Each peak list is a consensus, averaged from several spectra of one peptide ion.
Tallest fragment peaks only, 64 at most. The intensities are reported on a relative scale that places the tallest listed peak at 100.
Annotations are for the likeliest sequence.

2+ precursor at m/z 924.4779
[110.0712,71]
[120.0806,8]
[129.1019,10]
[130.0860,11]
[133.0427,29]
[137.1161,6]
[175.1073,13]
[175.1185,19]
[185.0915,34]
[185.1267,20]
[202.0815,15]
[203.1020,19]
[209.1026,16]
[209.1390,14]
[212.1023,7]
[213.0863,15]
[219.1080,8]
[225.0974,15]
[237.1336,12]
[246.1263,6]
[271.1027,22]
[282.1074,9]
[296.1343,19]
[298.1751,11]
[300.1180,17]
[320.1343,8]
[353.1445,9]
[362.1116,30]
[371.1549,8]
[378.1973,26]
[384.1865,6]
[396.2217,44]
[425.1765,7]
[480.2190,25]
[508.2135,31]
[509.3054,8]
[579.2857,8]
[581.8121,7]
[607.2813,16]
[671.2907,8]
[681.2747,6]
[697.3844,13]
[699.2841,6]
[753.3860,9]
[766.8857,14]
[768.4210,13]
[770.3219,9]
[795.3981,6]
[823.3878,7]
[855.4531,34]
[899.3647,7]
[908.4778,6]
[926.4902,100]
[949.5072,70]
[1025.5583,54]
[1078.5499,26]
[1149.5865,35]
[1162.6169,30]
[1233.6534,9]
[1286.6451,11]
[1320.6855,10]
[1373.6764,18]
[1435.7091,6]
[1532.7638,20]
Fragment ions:
110.0712,imm. H
175.1073,a2
185.0915,b2-H2O
185.1267,y1
203.1020,b2
209.1026,internal AH
209.1390,internal HV-CO
212.1023,internal PN
213.0863,internal PD
237.1336,internal HV
282.1074,internal PDS-H2O
296.1343,internal SAH
298.1751,b3-H2O
300.1180,internal PDS
371.1549,internal PDSA
396.2217,y3
508.2135,internal PDSAH
509.3054,y4
581.8121,y11^2
607.2813,internal PDSAHV
697.3844,y6
766.8857,y15^2
768.4210,y7
795.3981,a8
823.3878,b8
855.4531,y8
908.4778,y9-H2O
926.4902,y9
1025.5583,y10
1162.6169,y11
1233.6534,y12
1320.6855,y13
1435.7091,y14
1532.7638,y15
Peptide call: TTLPDSAHVASASTIPNR[Label:13C(6)15N(4)]
Confidence in the match: very high
PTMs: a heavy SILAC label on R18
Theoretical neutral mass: 1846.9413 Da
Explained intensity: 60%
Bond coverage: 14 of 17
Source protein: Uncharacterized lipoprotein YbjP (ybjP, P75818)

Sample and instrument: The sample was taken from Escherichia coli. Dissociation method: HCD.